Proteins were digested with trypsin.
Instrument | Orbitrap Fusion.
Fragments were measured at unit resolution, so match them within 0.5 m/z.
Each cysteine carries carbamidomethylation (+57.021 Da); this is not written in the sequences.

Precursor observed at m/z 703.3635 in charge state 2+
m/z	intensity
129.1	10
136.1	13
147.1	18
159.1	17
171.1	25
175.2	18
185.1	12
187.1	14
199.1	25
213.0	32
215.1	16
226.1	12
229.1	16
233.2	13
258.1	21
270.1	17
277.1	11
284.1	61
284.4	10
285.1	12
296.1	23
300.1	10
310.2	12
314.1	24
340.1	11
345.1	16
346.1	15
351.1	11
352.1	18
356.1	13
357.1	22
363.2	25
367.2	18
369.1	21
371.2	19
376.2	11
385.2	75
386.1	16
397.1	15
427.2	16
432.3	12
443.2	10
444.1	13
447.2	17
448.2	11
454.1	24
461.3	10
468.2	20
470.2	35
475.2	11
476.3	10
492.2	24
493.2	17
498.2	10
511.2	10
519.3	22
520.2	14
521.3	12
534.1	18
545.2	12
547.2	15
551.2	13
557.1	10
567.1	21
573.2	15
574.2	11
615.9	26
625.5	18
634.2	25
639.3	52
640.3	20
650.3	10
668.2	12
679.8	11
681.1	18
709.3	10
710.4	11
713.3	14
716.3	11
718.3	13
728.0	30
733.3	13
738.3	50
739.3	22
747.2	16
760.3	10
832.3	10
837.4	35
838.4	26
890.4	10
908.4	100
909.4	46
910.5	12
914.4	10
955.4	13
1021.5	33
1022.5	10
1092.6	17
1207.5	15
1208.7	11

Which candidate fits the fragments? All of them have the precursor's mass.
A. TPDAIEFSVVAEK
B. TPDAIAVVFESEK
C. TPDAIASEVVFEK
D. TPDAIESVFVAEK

The answer is B. How many b and y ions match? 12 for A, 18 for B, 13 for C and 11 for D.

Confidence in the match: 99%
Ion assignments:
- 147.1: y1 +K
- 363.2: y3 +SE
- 492.2: y4 +E
- 639.3: y5 +F
- 738.3: y6 +V
- 837.4: y7 +V
- 908.4: y8 +A
- 1021.5: y9 +I
- 511.2: y9^2+
- 1092.6: y10 +A
- 1207.5: y11 +D
- 199.1: b2 +TP
- 314.1: b3 +D
- 385.2: b4 +A
- 498.2: b5 +I
- 914.4: b9
- 129.1: y1-H2O
- 258.1: y2-H2O
- 345.1: y3-H2O
- 475.2: y4-NH3
- 890.4: y8-H2O
- 296.1: b3-H2O
- 367.2: b4-H2O
- 650.3: b7-H2O
- 171.1: a2
- 357.1: a4
- 470.2: a5
- 386.1: b4 13C
- 640.3: y5 13C
- 739.3: y6 13C
- 909.4: y8 13C
- 1022.5: y9 13C